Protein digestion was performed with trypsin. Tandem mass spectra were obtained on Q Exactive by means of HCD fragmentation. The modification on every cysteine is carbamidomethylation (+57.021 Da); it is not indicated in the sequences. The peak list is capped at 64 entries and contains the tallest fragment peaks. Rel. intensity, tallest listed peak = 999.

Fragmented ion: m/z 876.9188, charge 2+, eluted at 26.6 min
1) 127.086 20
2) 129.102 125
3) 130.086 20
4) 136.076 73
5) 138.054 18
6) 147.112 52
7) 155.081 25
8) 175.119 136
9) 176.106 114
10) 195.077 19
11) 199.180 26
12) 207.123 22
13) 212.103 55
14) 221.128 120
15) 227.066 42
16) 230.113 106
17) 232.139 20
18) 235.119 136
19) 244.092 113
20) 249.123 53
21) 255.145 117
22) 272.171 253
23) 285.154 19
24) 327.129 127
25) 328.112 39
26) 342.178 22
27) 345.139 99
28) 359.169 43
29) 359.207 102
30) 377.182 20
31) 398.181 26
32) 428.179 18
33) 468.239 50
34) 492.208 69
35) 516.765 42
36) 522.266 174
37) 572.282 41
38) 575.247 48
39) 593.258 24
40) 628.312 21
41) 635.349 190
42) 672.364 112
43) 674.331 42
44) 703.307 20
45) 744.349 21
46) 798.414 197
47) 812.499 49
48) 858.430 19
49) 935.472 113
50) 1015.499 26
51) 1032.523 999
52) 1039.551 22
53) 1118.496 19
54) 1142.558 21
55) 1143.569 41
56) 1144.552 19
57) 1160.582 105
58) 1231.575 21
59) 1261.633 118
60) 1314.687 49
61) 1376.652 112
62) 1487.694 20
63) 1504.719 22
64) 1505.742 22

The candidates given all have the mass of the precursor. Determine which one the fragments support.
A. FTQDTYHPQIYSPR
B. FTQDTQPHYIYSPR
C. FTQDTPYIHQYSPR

Candidate B.

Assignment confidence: near certain
Labelled peaks:
ion	m/z
Y immonium	136.076
y1	175.119
internal PH-CO	207.123
internal TQ-H2O	212.103
a2	221.128
internal TQ	230.113
internal PH	235.119
internal QD	244.092
b2	249.123
y2-NH3	255.145
y2	272.171
internal TQD-H2O	327.129
y3-NH3	342.178
internal TQD	345.139
b3-H2O	359.169
y3	359.207
b3	377.182
internal PHY	398.181
y7++	468.239
b4	492.208
y8++	516.765
y4	522.266
y9-NH3++	572.282
b5-H2O	575.247
b5	593.258
y5	635.349
internal PHYIY	674.331
b6-H2O	703.307
y12-NH3++	744.349
y6	798.414
y7	935.472
y8-NH3	1015.499
y8	1032.523
b9	1118.496
y9	1160.582
b10	1231.575
y10	1261.633
y11	1376.652
y12-NH3	1487.694
y12	1504.719